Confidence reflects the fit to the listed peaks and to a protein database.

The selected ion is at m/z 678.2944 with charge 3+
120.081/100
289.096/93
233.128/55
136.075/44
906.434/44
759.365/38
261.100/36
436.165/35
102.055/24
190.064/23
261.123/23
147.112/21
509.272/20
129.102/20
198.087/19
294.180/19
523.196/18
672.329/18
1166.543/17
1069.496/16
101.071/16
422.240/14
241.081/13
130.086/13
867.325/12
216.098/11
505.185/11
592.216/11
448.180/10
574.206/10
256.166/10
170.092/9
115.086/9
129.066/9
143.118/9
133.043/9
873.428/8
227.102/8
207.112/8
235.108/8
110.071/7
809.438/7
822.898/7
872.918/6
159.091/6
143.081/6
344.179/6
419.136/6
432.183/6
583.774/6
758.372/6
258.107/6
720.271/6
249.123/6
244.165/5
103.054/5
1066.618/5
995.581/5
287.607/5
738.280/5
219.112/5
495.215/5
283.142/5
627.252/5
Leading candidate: (cam)-C(cam)AFSSQEPYFSYSGAFK
Confidence: 70%
Other candidates: -
Precursor neutral mass: 2031.861 Da
Fragment matches:
101.071  imm(Q)
102.055  imm(E)
120.081  imm(F)
129.066  internal GA
129.102  y1-18
130.086  y1-17
133.043  imm(C(cam))
136.075  imm(Y)
147.112  y1
190.064  a1
198.087  internal SQ-18
207.112  internal FS-28
216.098  internal SQ
219.112  internal AF
227.102  internal EP
233.128  internal PY-28
235.108  internal FS
258.107  internal QE
261.100  a2
261.123  internal PY
289.096  b2
294.180  y2
422.240  y4
436.165  b3
505.185  b4-18
509.272  y5
523.196  b4
583.774  y10^2
592.216  b5-18
672.329  y6
720.271  b6-18
738.280  b6
759.365  y7
867.325  b7
906.434  y8
1069.496  y9
1166.543  y10

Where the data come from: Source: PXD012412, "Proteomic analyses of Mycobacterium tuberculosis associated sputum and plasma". Organisms in this study: Mycobacterium tuberculosis and Homo sapiens. Proteomic survey of sputum and blood plasma from people with active tuberculosis, latent tuberculosis and healthy individuals, aiming to find biomarkers that distinguish infection outcomes. Experimental condition: extract: FASP tryptic digest. Protease: trypsin. Fragmentation was carried out by HCD, with Q Exactive as the instrument.